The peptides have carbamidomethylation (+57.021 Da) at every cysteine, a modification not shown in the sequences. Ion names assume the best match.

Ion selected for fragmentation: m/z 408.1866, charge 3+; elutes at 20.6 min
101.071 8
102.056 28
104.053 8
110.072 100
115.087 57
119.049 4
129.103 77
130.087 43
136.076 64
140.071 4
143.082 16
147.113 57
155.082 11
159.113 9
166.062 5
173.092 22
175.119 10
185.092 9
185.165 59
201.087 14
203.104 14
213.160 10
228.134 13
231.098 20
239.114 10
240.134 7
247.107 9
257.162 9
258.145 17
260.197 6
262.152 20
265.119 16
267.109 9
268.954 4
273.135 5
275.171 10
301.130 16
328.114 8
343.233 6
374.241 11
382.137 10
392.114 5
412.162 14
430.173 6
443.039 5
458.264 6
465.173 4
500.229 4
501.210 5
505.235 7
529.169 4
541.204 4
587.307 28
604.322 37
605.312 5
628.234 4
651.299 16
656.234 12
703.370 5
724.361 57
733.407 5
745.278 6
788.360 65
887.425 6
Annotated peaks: y1 (147.113); y2 (260.197); y5 (651.299); y6 (788.360); b2 (143.082); y1-H2O (129.103); y1-NH3 (130.087); y3-CH4SO (343.233); y4-NH3 (505.235); y6-CH4SO (724.361); y7-CH4SO (887.425); a2 (115.087); int HED (382.137); int EDM[Oxidation] (392.114); int EYH-H2O (412.162); int EYH (430.173); int AEYH (501.210); int HEDM[Oxidation] (529.169); Imm-E (102.056); Imm-M (104.053); Imm-H (110.072); Imm-Y (136.076)
Candidate sequences:
#1 AAEYHEDM[Oxidation]IK (confidence 99%)
Modifications: oxidation on M8; Molecular formula: C52H79N13O19S; Calculated monoisotopic mass: 1221.5336 Da; Precursor mass error: +3.6 ppm; Matched intensity: 57%; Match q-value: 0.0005; Protein: Putative peptidase (ygeY, A0A0B7GUD4); Observed mass: 1221.538 Da

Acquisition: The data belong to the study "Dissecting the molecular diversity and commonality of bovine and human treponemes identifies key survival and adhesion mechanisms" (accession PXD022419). Sample conditions: material: cell pellet. The enzyme used for digestion was trypsin. Data acquired on Q Exactive.